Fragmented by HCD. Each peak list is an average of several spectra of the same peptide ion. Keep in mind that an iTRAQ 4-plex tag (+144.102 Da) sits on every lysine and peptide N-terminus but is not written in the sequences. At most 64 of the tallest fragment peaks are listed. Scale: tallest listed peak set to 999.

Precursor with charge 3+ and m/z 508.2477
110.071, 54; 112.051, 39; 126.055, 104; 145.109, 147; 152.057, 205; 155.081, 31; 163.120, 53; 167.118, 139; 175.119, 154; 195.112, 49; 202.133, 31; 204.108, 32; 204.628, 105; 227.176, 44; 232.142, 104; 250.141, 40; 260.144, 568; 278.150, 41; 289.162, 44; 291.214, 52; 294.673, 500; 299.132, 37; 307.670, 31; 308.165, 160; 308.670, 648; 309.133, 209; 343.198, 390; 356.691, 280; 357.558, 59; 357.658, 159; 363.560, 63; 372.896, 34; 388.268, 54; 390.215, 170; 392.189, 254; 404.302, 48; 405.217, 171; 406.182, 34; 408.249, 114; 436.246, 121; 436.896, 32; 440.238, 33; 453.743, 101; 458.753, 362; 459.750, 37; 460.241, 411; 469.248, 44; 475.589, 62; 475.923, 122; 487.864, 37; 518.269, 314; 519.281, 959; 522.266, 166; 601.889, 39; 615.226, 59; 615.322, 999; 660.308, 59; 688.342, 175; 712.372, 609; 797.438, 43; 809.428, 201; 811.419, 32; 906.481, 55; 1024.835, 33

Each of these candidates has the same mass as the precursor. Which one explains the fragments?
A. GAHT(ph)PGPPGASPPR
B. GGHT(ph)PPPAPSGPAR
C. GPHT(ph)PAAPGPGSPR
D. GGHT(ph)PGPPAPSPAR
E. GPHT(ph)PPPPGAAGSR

The answer is E.

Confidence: secure
Fragment ions:
y7	615.32
b4-H3PO4	519.28
b5-H3PO4(2+)	308.67
y8	712.37
b4-H3PO4(2+)	260.14
y6	518.27
y8(2+)	356.69
b4(2+)	309.13
y9	809.43
y9(2+)	405.22
y4	390.22
y7(2+)	308.17
b5(2+)	357.66
y1	175.12
cleaved tag	145.11
internal PP-CO	167.12
b3	436.25
a3	408.25
y10(2+)	453.74
prec-H3PO4(3+)	475.59
y10	906.48
immonium H	110.07
internal PP	195.11
b6(2+)	406.18
b1	202.13
internal PG	155.08